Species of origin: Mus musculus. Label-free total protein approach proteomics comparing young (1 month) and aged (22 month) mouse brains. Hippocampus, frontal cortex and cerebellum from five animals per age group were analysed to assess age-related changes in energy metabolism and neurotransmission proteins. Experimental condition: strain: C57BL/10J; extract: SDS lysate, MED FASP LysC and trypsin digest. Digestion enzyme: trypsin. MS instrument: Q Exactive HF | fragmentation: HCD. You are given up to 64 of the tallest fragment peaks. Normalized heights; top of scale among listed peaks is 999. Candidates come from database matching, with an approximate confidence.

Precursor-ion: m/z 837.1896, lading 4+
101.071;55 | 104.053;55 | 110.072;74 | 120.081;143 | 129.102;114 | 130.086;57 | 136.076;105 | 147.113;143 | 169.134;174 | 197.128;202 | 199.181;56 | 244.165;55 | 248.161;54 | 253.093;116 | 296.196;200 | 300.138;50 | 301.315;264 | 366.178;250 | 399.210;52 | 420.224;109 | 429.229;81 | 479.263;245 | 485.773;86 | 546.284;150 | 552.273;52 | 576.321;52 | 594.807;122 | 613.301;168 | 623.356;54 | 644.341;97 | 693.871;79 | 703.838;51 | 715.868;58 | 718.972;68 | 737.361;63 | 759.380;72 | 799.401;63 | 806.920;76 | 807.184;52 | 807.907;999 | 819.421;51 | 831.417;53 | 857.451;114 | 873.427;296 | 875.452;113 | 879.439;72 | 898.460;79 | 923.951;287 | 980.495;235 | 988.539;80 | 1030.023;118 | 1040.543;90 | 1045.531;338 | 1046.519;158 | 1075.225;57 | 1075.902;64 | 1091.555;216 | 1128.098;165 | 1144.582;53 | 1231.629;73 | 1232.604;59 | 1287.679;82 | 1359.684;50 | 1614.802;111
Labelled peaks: 147.11 -> y1, 819.42 -> y7, 1045.53 -> y9, 1144.58 -> y10, 1231.63 -> y11, 1359.68 -> y13, 715.87 -> y14^2+, 759.38 -> y15^2+, 1614.80 -> y16, 807.91 -> y16^2+, 873.43 -> y17^2+, 923.95 -> y18^2+, 980.50 -> y19^2+, 1030.02 -> y20^2+, 1128.10 -> y22^2+, 253.09 -> b2, 366.18 -> b3, 479.26 -> b4, 576.32 -> b5, 875.45 -> b8, 988.54 -> b9, 1091.56 -> b10, 546.28 -> b10^2+, 594.81 -> b11^2+, 1287.68 -> b12, 644.34 -> b12^2+, 693.87 -> b13^2+, 129.10 -> y1-H2O, 130.09 -> y1-NH3, 799.40 -> y16-NH3^2+, 857.45 -> b8-H2O, 429.23 -> b8-H2O^2+, 485.77 -> b9-H2O^2+, 169.13 -> int(PV-CO), 197.13 -> int(PV), 296.20 -> int(PVV), 300.14 -> int(CPV), 613.30 -> int(PPTTIC), 101.07 -> imm(Q), 104.05 -> imm(M), 110.07 -> imm(H)
Candidate: DHILPPTTICPVVLTMPSAGASVPEERQSTAK (fairly high, 90%)
Modifications: none
Mass error: +5.5 ppm
Matched intensity: 76%
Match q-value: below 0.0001
Taxon: Mus musculus
Observed mass: 3344.729 Da
Order not shown by the fragments: D1-H2, P6-T8, G20-A21, P24-E25, E26-A31